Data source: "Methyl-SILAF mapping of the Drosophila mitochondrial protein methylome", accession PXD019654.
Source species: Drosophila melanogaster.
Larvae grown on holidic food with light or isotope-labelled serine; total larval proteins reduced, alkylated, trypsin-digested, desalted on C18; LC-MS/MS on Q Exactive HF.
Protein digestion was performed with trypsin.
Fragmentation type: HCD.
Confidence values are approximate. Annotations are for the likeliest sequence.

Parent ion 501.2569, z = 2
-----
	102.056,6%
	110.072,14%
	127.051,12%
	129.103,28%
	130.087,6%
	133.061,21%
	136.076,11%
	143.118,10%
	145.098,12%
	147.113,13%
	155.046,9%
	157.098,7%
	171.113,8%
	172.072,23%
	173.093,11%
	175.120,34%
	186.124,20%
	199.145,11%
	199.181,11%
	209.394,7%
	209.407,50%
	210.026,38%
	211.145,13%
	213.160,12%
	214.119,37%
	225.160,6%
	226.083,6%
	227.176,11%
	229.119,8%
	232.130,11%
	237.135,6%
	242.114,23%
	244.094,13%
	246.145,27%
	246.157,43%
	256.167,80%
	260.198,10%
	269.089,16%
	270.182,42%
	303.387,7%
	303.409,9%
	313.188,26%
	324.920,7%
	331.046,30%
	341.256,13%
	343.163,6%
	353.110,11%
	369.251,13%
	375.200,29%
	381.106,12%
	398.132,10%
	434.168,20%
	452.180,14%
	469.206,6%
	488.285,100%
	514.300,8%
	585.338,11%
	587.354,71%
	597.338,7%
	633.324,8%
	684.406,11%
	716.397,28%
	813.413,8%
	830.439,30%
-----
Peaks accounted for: E immonium at 102.056 | b2-NH3 at 155.046 | b2 at 172.072 | y1 at 175.120 | y2 at 246.157 | b3-NH3 at 269.089 | internal NEV at 343.163 | y3 at 375.200 | b4-NH3 at 398.132 | y4 at 488.285 | y5 at 587.354 | y6 at 716.397 | y7-NH3 at 813.413 | y7 at 830.439
Peptide matches: {"GNNEVLEAR": "99%"}
Modified residues: none
Formula: C40H68N14O16
Explained intensity: 34%
Bonds covered: 7 of 8
Protein's organism: Drosophila melanogaster
Order not fixed by the main ion series: G1-N2